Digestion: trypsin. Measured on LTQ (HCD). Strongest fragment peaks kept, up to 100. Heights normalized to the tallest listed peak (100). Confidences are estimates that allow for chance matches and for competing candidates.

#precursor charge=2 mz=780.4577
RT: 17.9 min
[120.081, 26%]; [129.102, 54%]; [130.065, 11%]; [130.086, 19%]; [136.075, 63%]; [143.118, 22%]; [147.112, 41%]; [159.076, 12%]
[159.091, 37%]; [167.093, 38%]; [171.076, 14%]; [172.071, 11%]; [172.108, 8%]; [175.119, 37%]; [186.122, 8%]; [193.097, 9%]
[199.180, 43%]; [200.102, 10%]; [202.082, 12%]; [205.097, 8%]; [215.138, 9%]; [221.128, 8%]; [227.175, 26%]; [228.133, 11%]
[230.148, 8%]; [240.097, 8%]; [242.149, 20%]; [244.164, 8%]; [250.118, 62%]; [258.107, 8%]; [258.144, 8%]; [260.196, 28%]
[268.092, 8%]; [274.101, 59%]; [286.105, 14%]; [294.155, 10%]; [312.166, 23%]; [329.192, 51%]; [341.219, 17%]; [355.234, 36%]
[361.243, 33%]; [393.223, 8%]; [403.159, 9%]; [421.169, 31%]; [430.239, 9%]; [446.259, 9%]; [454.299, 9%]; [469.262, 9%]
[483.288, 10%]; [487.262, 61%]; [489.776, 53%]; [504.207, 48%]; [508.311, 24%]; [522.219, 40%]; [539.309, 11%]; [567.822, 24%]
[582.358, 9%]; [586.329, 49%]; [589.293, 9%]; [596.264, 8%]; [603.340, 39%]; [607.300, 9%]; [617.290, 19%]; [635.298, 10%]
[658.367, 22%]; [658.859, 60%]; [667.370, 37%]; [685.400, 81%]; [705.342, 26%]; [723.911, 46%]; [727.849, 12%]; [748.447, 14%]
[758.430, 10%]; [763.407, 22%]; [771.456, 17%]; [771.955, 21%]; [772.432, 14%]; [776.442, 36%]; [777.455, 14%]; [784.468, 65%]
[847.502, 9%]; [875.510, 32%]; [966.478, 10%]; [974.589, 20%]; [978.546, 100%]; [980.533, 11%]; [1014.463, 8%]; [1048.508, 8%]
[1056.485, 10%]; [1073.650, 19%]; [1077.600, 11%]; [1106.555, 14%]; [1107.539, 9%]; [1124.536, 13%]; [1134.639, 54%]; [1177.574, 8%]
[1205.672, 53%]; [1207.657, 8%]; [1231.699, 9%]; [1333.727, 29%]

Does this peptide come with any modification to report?
Yes. Reportable: carbamidomethylation on H7.

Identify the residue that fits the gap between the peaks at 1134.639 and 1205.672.
A difference of 71.033 is observed; it matches alanine (A), residue mass 71.037.

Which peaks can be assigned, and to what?
175.119: y1 +R, 329.192: y3 +PG, 430.239: y4 +T, 487.262: y5 +G, 586.329: y6 +V, 685.400: y7 +V, 784.468: y8 +V, 978.546: y9 +H[+57.0215], 489.776: y9 2+, 1077.600: y10 +V, 539.309: y10 2+, 1134.639: y11 +G, 567.822: y11 2+, 1205.672: y12 +A, 603.340: y12 2+, 1333.727: y13 +Q, 667.370: y13 2+, 723.911: y14 2+ +L, 227.175: b2 +IL, 355.234: b3 +Q, 483.288: b5 +AG, 582.358: b6 +V, 776.442: b7 +H[+57.0215], 875.510: b8 +V, 974.589: b9 +V, 1073.650: b10 +V, 1231.699: b12 +GT, 312.166: y3-NH3, 658.367: y13-H2O 2+, 658.859: y13-NH3 2+, 758.430: b7-H2O, 199.180: a2, 748.447: a7, 771.456: precursor-H2O 2+, 159.076: int(GT), 172.108: int(QA-CO), 200.102: int(QA), 228.133: int(AGV), 242.149: int(LQ), 258.144: int(VGT), 294.155: int(VH[+57.0215]), 393.223: int(VH[+57.0215]V), 771.955: precursor-H2O 2+ isotope

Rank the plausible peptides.
ILQAGVH[+57.0215]VVVGTPGR
Certainty: 90%

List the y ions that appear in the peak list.
y1, y3, y4, y5, y6, y7, y8, y9, y10, y11, y12, y13 and y14.